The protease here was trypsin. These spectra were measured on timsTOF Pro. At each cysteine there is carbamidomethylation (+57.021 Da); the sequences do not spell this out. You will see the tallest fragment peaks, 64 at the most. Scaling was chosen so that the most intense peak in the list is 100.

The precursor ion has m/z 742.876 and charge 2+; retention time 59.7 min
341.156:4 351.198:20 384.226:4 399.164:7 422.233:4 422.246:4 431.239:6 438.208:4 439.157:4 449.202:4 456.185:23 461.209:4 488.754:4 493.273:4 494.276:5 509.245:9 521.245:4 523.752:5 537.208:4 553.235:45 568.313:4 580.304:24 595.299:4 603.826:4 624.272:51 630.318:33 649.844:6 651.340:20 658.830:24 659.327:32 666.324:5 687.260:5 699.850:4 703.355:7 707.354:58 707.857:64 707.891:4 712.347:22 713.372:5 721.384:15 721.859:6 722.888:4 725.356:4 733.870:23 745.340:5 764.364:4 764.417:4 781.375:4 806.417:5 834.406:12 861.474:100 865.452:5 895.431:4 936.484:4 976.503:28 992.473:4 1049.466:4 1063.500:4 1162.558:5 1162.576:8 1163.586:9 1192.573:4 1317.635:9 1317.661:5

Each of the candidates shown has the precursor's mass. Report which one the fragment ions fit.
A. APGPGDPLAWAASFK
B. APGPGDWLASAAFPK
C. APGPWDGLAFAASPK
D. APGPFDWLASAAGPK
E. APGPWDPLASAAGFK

E, i.e. APGPWDPLASAAGFK. Count the b and y ions that match: 4 for A, 4 for B, 10 for C, 4 for D and 18 for E.

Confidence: 0.99
Fragment matches:
int. GPW	341.156
y3+	351.198
int. PWD	399.164
y4+	422.233
y9++	431.239
int. PGPW	438.208
int. GPWD	456.185
y10++	488.754
y5+	493.273
b5+	509.245
int. PGPWD	553.235
y6+	580.304
b6+	624.272
y12++	630.318
y7+	651.340
y13++	658.830
y13++ iso1	659.327
y14++	707.354
y14++ iso1	707.857
p-H2O++	733.870
y8+	764.417
a8+	806.417
b8+	834.406
y9+	861.474
y10+	976.503
b10+	992.473
b11+	1063.500
y11+	1162.576
y11+ iso1	1163.586